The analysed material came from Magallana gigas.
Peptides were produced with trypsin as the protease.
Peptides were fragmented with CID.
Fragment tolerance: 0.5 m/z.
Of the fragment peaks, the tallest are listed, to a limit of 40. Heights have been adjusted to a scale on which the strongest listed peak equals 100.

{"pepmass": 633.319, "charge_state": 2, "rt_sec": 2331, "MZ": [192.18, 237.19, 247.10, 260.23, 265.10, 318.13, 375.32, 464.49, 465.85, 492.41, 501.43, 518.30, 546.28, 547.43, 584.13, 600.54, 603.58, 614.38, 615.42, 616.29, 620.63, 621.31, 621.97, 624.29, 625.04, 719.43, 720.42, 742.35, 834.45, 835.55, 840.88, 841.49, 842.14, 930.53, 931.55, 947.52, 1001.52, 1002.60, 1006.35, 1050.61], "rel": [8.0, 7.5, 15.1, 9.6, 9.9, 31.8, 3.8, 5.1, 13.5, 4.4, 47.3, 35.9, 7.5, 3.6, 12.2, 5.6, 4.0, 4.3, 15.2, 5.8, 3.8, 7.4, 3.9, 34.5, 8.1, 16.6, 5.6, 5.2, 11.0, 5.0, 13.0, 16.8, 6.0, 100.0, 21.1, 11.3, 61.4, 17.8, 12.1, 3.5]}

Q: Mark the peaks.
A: {"260.23": "y2 +LK", "375.32": "y3 +D", "930.53": "y8", "465.85": "y8^2+", "1001.52": "y9 +A", "501.43": "y9^2+", "265.10": "b2 +YT", "1006.35": "b9", "492.41": "y9-H2O^2+", "247.10": "b2-H2O", "318.13": "b3-H2O", "237.19": "a2", "624.29": "parent-H2O^2+", "931.55": "y8 iso1", "1002.60": "y9 iso1"}

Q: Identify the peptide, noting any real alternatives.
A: YTAPTEEVDLK [99%]

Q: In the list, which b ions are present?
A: b2 and b9.